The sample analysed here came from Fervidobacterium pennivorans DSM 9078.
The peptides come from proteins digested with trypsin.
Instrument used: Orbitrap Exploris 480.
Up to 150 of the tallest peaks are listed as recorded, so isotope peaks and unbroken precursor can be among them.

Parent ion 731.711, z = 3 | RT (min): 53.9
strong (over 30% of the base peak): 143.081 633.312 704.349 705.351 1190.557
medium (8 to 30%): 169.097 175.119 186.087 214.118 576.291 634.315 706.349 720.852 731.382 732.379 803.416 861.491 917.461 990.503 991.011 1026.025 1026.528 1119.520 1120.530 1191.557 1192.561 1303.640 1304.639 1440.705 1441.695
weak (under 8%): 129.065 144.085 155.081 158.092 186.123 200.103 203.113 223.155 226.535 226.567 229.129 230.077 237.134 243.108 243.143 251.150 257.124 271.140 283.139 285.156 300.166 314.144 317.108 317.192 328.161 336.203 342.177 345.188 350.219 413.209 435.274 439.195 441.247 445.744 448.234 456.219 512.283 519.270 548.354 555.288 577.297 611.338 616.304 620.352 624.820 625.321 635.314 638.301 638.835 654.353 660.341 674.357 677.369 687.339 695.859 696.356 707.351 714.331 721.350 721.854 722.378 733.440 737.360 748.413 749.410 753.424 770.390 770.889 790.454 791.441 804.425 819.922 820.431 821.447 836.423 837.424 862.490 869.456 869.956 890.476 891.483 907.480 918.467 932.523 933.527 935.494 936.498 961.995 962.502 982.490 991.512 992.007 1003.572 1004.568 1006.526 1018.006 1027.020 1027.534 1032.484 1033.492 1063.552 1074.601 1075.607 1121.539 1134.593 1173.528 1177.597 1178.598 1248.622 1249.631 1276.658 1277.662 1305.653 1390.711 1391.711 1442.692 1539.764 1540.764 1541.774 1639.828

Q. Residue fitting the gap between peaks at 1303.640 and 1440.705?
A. The gap equals 137.065 and corresponds to histidine (H), which has a residue mass of 137.059.

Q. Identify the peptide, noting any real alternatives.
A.
* AAAGGQVVVHIASDNVAGGAMAAR (secure)

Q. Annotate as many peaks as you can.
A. 175.12 y1, 317.19 y3, 448.23 y4, 519.27 y5, 576.29 y6, 633.31 y7, 704.35 y8, 803.42 y9, 917.46 y10, 1032.48 y11, 1119.52 y12, 1190.56 y13, 1303.64 y14, 1440.71 y15, 720.85 y15++, 1539.76 y16, 770.39 y16++, 819.92 y17++, 869.46 y18++, 962.00 y20++, 990.50 y21++, 1026.03 y22++, 143.08 b2, 214.12 b3, 271.14 b4, 328.16 b5, 456.22 b6, 555.29 b7, 654.35 b8, 753.42 b9, 890.48 b10, 445.74 b10++, 1003.57 b11, 1074.60 b12, 1276.66 b14, 638.84 b14++, 1390.71 b15, 695.86 b15++, 158.09 y1-NH3, 229.13 y2-NH3, 300.17 y3-NH3, 1173.53 y13-NH3, 439.20 b6-NH3, 687.34 b15-NH3++, 186.12 a3, 243.14 a4, 862.49 a10, 129.07 int. AG, 186.09 int. GQ, 200.10 int. AAG, 223.16 int. HI-CO, 230.08 int. DN, 237.13 int. VH, 243.11 int. GGQ, 251.15 int. HI, 257.12 int. AAGG, 285.16 int. GQV, 314.14 int. AGGQ, 317.11 int. SDN, 336.20 int. VVH, 342.18 int. GGQV, 350.22 int. VHI, 435.27 int. VVVH, 144.09 b2 M+1, 577.30 y6 M+1, 634.32 y7 M+1, 635.31 y7 M+2, 696.36 b15++ M+1, 705.35 y8 M+1, 706.35 y8 M+2, 707.35 y8 M+3, 721.35 y15++ M+1, 721.85 y15++ M+2, 770.89 y16++ M+1, 804.43 y9 M+1, 820.43 y17++ M+1, 869.96 y18++ M+1, 891.48 b10 M+1, 918.47 y10 M+1, 962.50 y20++ M+1, 991.01 y21++ M+1, 991.51 y21++ M+2, 992.01 y21++ M+3, 1004.57 b11 M+1, 1026.53 y22++ M+1, 1033.49 y11 M+1, 1075.61 b12 M+1, 1120.53 y12 M+1, 1121.54 y12 M+2, 1191.56 y13 M+1, 1192.56 y13 M+2, 1277.66 b14 M+1, 1304.64 y14 M+1, 1305.65 y14 M+2, 1391.71 b15 M+1, 1540.76 y16 M+1, 1541.77 y16 M+2

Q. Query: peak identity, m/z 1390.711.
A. m/z 1390.711 represents b15, namely the first 15 residues (AAAGGQVVVHIASDN), charge 1+.

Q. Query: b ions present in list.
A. b2, b3, b4, b5, b6, b7, b8, b9, b10, b11, b12, b14 and b15.

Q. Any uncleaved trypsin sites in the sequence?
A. Count: 0.